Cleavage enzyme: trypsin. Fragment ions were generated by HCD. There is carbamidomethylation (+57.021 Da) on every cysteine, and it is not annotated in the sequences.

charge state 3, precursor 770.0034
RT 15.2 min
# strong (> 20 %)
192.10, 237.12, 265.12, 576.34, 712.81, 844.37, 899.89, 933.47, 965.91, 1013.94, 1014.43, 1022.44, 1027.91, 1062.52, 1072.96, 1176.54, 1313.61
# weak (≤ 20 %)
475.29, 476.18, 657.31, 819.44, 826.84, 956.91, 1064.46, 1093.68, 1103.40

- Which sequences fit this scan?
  {"YTNNQNMEHNENNETTNIK": 0.99}

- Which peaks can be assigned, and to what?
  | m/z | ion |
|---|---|
| 475.29 | y4 |
| 576.34 | y5 |
| 933.47 | y8 |
| 1062.52 | y9 |
| 1176.54 | y10 |
| 1313.61 | y11 |
| 657.31 | y11 2+ |
| 844.37 | y14 2+ |
| 1022.44 | y17 2+ |
| 1072.96 | y18 2+ |
| 265.12 | b2 |
| 899.89 | y15-NH3 2+ |
| 956.91 | y16-NH3 2+ |
| 1013.94 | y17-NH3 2+ |
| 1064.46 | y18-NH3 2+ |
| 476.18 | b4-NH3 |
| 237.12 | a2 |

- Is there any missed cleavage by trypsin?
  No missed sites.

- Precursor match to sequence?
  Theory gives m/z 770.0013; the error is then +2.7 ppm.